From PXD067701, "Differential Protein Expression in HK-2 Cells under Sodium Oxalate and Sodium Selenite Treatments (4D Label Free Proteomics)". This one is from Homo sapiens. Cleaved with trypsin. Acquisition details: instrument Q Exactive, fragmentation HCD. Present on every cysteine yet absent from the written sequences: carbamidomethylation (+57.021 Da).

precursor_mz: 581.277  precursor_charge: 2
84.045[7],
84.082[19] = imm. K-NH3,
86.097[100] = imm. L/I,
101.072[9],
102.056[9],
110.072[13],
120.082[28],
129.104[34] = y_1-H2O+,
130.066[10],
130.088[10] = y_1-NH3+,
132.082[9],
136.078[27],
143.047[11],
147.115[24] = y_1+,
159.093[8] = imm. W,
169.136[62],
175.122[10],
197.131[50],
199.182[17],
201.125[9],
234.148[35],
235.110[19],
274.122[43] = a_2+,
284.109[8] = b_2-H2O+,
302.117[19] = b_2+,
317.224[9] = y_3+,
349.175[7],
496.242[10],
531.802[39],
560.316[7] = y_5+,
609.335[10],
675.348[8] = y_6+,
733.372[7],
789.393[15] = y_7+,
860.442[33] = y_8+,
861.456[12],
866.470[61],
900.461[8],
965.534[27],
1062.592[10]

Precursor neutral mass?
Multiplying (m/z − 1.00728) by 2 gives a neutral mass of 1160.539 Da.

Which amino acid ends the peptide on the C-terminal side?
K, that is, lysine.

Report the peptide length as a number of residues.
Residue count: 10.

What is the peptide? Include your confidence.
{"DWANDGWGLK": "99%"}

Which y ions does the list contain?
y1, y3, y5, y6, y7 and y8.

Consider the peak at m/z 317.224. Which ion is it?
m/z 317.224 is due to y_3+, that is, the last 3 residues (GLK), charge 1+.

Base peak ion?
mz=86.097; ion=imm. L/I; description=the immonium ion of leucine or isoleucine